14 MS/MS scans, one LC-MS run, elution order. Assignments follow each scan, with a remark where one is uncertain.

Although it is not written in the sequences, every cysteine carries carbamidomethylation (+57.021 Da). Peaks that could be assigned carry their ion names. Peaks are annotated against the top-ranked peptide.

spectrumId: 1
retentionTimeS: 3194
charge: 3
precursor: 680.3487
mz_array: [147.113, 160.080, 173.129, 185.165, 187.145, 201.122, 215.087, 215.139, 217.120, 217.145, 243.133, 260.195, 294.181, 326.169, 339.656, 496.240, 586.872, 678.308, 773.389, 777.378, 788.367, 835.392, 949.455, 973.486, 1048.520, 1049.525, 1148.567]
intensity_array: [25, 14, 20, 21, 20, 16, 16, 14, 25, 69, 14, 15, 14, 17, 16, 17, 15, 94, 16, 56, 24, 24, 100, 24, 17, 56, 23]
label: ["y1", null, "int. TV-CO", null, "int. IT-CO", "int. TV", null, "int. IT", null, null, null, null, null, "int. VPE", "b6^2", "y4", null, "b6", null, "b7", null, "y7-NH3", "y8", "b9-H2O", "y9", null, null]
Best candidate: HHFAGQVITVPEVQYEGK
Reliability: probable, 90%

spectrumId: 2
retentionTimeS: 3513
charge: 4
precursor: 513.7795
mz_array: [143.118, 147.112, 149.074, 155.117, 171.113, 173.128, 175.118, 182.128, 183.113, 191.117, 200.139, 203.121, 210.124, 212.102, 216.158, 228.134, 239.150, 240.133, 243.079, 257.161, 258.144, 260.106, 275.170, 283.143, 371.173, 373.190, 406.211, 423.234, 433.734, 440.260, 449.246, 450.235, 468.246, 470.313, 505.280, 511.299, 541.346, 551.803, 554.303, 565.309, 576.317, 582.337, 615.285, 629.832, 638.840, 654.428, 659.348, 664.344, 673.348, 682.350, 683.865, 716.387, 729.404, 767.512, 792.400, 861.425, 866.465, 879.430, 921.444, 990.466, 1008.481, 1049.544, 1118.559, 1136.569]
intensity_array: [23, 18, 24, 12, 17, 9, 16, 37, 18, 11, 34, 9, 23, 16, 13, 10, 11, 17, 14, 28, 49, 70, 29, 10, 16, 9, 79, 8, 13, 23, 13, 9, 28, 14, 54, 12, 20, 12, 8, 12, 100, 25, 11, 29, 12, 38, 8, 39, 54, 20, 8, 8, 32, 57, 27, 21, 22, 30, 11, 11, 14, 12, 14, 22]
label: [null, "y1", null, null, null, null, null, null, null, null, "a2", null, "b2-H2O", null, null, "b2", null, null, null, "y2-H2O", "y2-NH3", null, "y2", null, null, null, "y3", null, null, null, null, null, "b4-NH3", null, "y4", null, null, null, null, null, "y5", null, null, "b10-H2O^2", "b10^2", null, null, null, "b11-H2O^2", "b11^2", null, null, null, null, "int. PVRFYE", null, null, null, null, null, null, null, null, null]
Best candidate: QVKEPVRFYESIAVMQK
Reliability: secure, 99%

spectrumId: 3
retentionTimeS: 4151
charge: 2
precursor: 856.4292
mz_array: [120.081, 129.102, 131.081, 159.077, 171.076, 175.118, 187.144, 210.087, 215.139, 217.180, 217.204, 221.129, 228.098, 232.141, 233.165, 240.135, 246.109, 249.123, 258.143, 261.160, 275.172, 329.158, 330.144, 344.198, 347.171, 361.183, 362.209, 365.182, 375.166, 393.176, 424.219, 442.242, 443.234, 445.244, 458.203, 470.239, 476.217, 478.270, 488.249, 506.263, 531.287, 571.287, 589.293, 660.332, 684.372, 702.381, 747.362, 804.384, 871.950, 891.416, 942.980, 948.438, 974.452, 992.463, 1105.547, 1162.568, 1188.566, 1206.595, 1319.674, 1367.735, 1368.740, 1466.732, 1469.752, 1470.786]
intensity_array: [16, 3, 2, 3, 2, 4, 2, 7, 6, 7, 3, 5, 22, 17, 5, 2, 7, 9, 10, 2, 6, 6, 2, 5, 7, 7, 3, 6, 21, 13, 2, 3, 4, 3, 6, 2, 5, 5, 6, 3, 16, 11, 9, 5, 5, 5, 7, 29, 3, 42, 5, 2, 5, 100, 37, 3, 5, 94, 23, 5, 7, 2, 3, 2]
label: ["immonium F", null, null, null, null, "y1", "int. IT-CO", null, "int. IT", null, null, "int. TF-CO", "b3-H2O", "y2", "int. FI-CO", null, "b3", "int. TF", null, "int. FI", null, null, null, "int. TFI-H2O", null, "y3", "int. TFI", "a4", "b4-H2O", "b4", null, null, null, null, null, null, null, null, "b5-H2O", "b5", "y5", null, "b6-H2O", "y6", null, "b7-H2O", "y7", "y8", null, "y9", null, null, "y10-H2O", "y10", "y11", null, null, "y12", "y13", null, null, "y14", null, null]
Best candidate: GSTFITITSGSEGIEGR
Reliability: secure, 99%

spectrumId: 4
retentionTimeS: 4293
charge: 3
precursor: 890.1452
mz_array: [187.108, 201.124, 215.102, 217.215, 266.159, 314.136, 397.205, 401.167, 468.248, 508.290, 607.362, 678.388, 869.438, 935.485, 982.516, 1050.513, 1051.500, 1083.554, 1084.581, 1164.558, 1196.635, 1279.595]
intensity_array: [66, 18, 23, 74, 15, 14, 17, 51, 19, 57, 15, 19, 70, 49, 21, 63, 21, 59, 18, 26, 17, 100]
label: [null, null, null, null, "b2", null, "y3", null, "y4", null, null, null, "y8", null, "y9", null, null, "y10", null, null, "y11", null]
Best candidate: HKLYKDSEATVSLLTITSNVAYSK
Reliability: probable, 90%

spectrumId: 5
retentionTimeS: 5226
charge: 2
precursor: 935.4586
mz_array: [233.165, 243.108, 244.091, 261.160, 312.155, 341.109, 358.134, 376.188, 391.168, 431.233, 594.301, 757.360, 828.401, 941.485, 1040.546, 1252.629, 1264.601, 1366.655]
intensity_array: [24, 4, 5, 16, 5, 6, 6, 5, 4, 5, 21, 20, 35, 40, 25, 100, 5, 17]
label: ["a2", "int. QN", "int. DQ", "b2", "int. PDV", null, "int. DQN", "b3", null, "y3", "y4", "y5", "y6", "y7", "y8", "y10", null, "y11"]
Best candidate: LFDQNPDVLAYYQQR
Reliability: secure, 99%

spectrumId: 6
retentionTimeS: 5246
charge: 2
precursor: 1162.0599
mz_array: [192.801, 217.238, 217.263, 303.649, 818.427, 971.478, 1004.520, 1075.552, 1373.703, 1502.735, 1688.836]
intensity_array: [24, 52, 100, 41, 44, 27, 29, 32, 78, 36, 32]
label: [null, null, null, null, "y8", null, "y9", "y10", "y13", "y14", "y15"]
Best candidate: SFNQSAWEGLQAWGKDNGLSK
Reliability: probable, 90%

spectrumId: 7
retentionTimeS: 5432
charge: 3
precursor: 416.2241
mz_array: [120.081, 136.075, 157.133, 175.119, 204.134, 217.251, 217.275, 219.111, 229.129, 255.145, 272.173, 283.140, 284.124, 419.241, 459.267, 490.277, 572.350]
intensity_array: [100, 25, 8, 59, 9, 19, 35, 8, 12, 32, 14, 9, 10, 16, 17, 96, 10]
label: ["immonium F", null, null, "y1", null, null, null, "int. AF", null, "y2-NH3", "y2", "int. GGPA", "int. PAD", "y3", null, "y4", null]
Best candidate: VGGPADFLAFPR
Reliability: probable, 90%

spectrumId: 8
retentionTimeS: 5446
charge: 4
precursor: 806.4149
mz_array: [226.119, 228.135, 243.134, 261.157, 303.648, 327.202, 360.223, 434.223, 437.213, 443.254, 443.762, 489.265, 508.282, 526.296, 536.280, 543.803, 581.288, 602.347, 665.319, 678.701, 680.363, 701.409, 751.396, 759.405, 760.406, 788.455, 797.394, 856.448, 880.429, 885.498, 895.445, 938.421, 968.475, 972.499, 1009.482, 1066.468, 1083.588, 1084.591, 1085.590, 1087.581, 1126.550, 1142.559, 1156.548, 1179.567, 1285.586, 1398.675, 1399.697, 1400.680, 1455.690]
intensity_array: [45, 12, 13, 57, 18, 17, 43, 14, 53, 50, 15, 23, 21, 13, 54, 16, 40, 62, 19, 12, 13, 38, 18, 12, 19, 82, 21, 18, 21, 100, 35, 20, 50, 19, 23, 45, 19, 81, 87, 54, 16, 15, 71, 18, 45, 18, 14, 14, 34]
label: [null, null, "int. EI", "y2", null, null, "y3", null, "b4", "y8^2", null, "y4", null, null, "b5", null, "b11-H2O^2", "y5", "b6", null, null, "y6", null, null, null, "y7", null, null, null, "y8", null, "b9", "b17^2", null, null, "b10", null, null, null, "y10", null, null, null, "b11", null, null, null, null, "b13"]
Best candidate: GEIHVETGDQIIYHPVFISDSPSVLEVNK
Reliability: secure, 99%

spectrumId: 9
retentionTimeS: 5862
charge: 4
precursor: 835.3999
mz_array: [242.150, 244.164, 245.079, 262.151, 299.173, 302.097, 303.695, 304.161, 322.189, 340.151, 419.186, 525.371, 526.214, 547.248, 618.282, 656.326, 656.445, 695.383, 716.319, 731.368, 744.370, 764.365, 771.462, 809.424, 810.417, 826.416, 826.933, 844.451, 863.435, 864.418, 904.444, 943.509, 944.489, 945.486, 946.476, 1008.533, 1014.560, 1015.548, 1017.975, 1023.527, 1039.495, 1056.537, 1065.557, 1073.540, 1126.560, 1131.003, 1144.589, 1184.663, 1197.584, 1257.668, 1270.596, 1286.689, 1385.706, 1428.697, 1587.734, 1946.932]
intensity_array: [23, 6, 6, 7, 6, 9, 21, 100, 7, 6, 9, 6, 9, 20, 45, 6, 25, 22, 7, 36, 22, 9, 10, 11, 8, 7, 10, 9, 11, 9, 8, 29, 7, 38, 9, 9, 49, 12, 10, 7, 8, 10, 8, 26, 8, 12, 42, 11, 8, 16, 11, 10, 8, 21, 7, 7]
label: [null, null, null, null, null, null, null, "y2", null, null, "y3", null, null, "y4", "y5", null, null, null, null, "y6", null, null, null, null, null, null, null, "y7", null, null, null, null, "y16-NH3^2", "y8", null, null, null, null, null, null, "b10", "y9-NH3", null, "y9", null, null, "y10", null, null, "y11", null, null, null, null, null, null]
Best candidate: LTSDAQTGHQMTYQEFDKIAQTLIAQDER
Reliability: probable, 90%

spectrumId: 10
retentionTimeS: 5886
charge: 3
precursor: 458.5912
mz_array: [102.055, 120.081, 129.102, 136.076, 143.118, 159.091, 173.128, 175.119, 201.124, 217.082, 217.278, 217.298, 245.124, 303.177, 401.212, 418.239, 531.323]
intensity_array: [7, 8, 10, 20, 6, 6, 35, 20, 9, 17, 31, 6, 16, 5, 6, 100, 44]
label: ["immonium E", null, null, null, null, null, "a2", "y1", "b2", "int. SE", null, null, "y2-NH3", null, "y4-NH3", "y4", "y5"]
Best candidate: TVSELAEILGVSR
Reliability: probable, 90%

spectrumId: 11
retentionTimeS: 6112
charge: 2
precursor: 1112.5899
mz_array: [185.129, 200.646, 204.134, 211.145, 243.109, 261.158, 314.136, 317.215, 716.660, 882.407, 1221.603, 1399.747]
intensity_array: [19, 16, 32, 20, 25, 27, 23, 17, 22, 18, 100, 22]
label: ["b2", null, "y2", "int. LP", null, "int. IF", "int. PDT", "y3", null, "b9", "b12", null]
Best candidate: IAVSGEMHGPELPDTIFLLGK
Reliability: probable, 90%

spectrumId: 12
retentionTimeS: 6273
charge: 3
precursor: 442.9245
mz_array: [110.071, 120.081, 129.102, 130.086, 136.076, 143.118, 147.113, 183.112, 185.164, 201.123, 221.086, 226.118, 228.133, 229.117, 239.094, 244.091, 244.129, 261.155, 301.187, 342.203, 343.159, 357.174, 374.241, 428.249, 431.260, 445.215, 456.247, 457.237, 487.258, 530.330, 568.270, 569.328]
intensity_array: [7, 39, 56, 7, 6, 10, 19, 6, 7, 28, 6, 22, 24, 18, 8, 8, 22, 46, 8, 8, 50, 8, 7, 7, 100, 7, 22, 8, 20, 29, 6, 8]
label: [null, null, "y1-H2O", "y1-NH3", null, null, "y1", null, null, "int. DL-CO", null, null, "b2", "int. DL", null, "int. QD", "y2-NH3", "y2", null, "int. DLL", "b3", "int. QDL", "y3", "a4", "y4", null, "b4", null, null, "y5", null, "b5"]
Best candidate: VQDLLDLVGLNK
Reliability: secure, 99%

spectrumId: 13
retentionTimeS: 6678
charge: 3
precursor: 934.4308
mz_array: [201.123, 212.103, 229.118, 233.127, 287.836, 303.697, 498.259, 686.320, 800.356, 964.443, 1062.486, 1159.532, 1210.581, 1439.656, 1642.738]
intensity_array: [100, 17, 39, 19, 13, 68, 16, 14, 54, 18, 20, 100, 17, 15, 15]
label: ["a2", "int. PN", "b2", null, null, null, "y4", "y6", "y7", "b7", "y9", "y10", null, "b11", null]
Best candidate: DIMDFWRPNYTTTPYVNGMYSTK selected as M+1
Reliability: probable, 90%

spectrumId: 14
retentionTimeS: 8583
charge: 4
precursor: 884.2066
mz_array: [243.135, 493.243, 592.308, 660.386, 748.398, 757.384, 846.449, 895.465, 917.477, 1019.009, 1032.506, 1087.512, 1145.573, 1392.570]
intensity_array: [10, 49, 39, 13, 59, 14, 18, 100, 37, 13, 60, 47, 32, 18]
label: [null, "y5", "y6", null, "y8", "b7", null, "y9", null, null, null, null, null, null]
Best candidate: INTKDGQIELSNDVIATVVGGSANEIFGVVGMASK
Reliability: uncertain, 60%

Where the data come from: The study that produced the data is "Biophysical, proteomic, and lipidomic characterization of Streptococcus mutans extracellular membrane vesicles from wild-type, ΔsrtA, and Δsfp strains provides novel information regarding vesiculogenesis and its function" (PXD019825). The biological material was derived from Streptococcus mutans serotype C. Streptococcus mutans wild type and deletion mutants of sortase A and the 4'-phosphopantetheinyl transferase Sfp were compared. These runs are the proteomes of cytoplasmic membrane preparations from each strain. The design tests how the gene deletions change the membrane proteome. Sample conditions: material: cytoplasmic membrane; medium: Terleckyj defined medium; genotype: srtA deletion. Proteins were proteolysed with trypsin. Spectra were acquired on Q Exactive HF.